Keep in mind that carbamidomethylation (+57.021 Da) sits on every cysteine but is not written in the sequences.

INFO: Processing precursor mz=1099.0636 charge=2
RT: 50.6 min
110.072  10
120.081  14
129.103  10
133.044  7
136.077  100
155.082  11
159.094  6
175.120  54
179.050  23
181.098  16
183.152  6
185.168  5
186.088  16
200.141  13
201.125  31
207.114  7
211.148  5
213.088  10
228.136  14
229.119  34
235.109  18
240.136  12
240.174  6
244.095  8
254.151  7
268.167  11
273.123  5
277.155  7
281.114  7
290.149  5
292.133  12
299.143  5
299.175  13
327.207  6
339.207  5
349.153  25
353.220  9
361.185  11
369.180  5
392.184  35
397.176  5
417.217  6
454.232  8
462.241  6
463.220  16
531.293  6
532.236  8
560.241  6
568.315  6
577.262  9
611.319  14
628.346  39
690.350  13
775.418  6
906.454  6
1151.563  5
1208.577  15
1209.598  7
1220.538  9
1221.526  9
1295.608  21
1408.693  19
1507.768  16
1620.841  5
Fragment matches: 175.120 = y1 +R, 290.149 = y2 +D, 361.185 = y3 +A, 531.293 = y5 +GI, 628.346 = y6 +P, 775.418 = y7 +F, 906.454 = y8 +M, 1151.563 = y11 +GST, 1208.577 = y12 +G, 1295.608 = y13 +S, 1408.693 = y14 +L, 1507.768 = y15 +V, 1620.841 = y16 +I, 229.119 = b2 +DL, 392.184 = b3 +Y, 463.220 = b4 +A, 577.262 = b5 +N, 690.350 = b6 +I, 273.123 = y2-NH3, 611.319 = y6-NH3, 560.241 = b5-NH3, 201.125 = a2, 155.082 = int. PG, 186.088 = int. AN, 200.141 = int. NI-CO, 207.114 = int. YA-CO, 228.136 = int. NI, 235.109 = int. YA, 268.167 = int. PGI, 277.155 = int. LY, 299.175 = int. ANI, 327.207 = int. NIV, 339.207 = int. PGIA, 349.153 = int. YAN, 454.232 = int. PGIAD, 462.241 = int. LYAN, 120.081 = immonium F, 136.077 = immonium Y
Assignment: DLYANIVLSGGSTMFPGIADR
How sure: 99%
Molecular formula: C97H153N25O31S
Error: +11.0 ppm
Intensity explained: 75%

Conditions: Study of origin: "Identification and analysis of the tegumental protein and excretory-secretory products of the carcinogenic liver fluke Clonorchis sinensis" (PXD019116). The study's record names Rattus norvegicus and Clonorchis sinensis. Conditions of this sample: time: adult stage. Enzyme used for proteolysis: trypsin. MS used: LTQ Orbitrap Elite.